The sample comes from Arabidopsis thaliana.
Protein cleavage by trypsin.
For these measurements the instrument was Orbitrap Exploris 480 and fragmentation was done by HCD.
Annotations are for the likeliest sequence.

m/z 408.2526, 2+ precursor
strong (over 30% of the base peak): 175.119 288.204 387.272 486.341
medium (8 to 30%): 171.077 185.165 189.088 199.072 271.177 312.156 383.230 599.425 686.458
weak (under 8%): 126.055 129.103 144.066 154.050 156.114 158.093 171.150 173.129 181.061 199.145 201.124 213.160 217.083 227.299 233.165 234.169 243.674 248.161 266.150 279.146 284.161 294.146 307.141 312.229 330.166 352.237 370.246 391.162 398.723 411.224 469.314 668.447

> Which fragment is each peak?
mz,ion
175.119,y1+
288.204,y2+
387.272,y3+
486.341,y4+
243.674,y4++
599.425,y5+
686.458,y6+
217.083,b2+
330.166,b3+
158.093,y1-NH3+
271.177,y2-NH3+
370.246,y3-NH3+
469.314,y4-NH3+
668.447,y6-H2O+
199.072,b2-H2O+
312.156,b3-H2O+
411.224,b4-H2O+
189.088,a2+
171.150,int. VV-CO
173.129,int. SL-CO
185.165,int. LV-CO
199.145,int. VV
201.124,int. SL
213.160,int. LV
312.229,int. LVV

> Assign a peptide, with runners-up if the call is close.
{"ESLVVLR": "near certain, 99%"}